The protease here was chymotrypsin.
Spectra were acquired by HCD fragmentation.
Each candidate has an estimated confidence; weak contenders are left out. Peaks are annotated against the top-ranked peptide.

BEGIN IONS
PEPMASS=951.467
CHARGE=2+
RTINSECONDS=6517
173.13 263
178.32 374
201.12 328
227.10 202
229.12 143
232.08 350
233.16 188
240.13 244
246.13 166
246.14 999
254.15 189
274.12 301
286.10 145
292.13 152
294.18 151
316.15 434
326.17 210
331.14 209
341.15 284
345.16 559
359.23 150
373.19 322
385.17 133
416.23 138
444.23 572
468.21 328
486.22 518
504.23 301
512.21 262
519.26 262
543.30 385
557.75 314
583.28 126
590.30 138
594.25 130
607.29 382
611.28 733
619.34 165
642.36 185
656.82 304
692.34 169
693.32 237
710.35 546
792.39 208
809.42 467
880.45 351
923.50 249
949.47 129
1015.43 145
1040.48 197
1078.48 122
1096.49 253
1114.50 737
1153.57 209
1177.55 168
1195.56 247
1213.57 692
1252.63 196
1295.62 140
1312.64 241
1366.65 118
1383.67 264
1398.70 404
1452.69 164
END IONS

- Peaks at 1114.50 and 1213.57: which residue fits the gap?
  The distance between the peaks is 99.07, which fits the residue mass of valine (V), 99.07.

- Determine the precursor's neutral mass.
  The calculation (m/z − 1.00728) × 2 returns 1900.919 Da.

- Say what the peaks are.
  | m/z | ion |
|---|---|
| 173.13 | a2 |
| 201.12 | b2 |
| 229.12 | y2-NH3 |
| 246.14 | y2 |
| 316.15 | b3 |
| 331.14 | int VAC(cam) |
| 341.15 | int PQD |
| 345.16 | int AC(cam)L |
| 359.23 | y3 |
| 373.19 | int C(cam)LV |
| 385.17 | b4-H2O |
| 444.23 | int VAC(cam)L |
| 486.22 | b5-H2O |
| 504.23 | b5 |
| 512.21 | int PQDGN |
| 519.26 | y4 |
| 590.30 | y5 |
| 611.28 | int PQDGNV |
| 1015.43 | b10 |
| 1096.49 | b11-H2O |
| 1114.50 | b11 |
| 1195.56 | b12-H2O |
| 1213.57 | b12 |
| 1295.62 | b13-NH3 |
| 1312.64 | b13 |
| 1366.65 | b14-NH3 |
| 1383.67 | b14 |
| 1398.70 | y13 |

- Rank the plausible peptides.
  SLDSTPQDGNVVVAC(cam)LVQ - confident, 99%

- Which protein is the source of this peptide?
  Immunoglobulin alpha-2 heavy chain (P0DOX2), residues 127 to 144; number of other genes with the same peptide: 1.

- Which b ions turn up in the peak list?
  b2, b3, b5, b10, b11, b12, b13 and b14.